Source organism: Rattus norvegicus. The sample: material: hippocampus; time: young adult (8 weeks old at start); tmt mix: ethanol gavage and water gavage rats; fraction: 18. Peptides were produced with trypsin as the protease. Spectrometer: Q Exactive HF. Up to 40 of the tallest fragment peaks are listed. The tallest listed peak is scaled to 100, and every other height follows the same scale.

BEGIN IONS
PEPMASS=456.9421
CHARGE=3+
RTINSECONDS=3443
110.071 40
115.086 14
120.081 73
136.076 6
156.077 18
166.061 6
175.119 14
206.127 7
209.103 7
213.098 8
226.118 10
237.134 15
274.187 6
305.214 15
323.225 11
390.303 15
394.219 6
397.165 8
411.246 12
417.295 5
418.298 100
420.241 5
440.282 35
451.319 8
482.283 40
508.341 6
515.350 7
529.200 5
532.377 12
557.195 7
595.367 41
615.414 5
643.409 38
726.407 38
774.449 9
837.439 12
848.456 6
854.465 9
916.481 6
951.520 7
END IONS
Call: [TMTpro]-LPQMLAHVR - confident, 99%
Modified residues: a TMTpro tag on the N-terminus
Monoisotopic mass: 1367.8032 Da
Precursor mass error: +0.9 ppm
Matched intensity: 65%
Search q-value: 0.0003
Protein match: E3 ubiquitin-protein ligase LRSAM1 (Lrsam1, A0A8I6AEY5)
Residues the ladder does not order: none
Matched peaks: 110.071 = imm. H | 175.119 = y1 | 206.127 = y3 2+ | 209.103 = AH internal | 226.118 = PQ internal | 237.134 = HV internal | 274.187 = y2 | 305.214 = intact tag | 390.303 = a1 | 394.219 = y3-NH3 | 411.246 = y3 | 418.298 = b1 | 482.283 = y4 | 515.350 = b2 | 595.367 = y5 | 615.414 = a3 | 643.409 = b3 | 726.407 = y6 | 774.449 = b4 | 837.439 = y7-NH3 | 854.465 = y7 | 951.520 = y8